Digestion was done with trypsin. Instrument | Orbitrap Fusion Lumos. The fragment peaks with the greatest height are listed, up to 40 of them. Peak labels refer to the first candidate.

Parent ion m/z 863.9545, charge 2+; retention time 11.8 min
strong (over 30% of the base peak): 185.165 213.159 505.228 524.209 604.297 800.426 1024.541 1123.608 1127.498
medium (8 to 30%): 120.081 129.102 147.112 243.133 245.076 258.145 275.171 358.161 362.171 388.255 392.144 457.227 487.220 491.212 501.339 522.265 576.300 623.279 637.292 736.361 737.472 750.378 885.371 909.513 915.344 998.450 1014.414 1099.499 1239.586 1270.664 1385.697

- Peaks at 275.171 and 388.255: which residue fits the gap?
  The residue mass of leucine or isoleucine (L/I) is 113.084, which matches the gap of 113.084.

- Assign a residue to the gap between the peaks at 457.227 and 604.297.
  The residue matching the gap of 147.070 is phenylalanine (F), residue mass 147.068.

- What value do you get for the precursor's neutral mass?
  1725.894 Da, where the mass equals 2 times (m/z − 1.00728).

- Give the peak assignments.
  185.165 [a2], 1024.541 [y9], 213.159 [b2], 1123.608 [y10], 1127.498 [b10], 604.297 [b5], 505.228 [internal-LEDF], 501.339 [y4], 358.161 [internal-LED], 909.513 [y8], 388.255 [y3], 258.145 [y2-17], 576.300 [a5], 737.472 [y6], 147.112 [y1], 1385.697 [y12], 457.227 [b4], 491.212 [internal-EDFV], 392.144 [internal-EDF], 120.081 [imm(F)], 129.102 [y1-18], 275.171 [y2], 362.171 [internal-DFV], 245.076 [internal-ED], 243.133 [internal-LE], 1099.499 [a10]

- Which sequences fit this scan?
  VLEDFVDGDHVILQK
Posterior probability: 99%

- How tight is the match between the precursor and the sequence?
  Calc. m/z 863.9542, error +0.4 ppm.

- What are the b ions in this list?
  b2, b4, b5 and b10.

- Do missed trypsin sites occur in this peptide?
  It has none.

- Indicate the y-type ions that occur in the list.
  y1, y2, y3, y4, y6, y8, y9, y10 and y12.